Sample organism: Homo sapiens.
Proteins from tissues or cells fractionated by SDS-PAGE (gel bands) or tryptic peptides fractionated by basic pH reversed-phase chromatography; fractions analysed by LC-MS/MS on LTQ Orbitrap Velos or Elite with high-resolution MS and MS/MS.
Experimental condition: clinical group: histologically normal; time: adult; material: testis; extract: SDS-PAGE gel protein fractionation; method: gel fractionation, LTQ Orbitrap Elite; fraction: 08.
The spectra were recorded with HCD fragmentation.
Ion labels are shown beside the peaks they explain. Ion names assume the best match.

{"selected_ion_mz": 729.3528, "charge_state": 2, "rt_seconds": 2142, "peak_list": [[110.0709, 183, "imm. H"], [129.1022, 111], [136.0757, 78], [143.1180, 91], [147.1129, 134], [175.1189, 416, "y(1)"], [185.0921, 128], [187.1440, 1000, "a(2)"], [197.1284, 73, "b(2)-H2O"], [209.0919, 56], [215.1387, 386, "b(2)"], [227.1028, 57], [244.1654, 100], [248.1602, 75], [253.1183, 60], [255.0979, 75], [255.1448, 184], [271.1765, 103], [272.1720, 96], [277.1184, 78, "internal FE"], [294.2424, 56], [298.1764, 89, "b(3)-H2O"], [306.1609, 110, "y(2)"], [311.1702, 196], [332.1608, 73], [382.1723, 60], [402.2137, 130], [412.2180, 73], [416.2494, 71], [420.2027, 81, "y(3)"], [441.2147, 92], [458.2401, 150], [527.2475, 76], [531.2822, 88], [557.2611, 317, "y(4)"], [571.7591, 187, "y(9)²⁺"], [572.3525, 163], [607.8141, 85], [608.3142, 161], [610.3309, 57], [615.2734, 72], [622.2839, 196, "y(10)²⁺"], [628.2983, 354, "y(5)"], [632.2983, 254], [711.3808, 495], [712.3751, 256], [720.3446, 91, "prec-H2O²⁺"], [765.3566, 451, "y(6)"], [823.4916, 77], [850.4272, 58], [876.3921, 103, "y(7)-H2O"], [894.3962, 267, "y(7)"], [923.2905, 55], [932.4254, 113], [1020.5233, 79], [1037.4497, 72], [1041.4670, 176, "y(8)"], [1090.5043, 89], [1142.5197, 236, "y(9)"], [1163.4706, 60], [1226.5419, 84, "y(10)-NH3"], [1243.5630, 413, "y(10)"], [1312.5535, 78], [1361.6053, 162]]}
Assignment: TITTFEHAHNMR, 99%
Modifications: none
Molecular formula: C62H96N20O19S
Calculated monoisotopic mass: 1456.6881 Da
Intensity explained: 52%
Measured neutral mass: 1456.691 Da
Order not shown by the fragments: T1-I2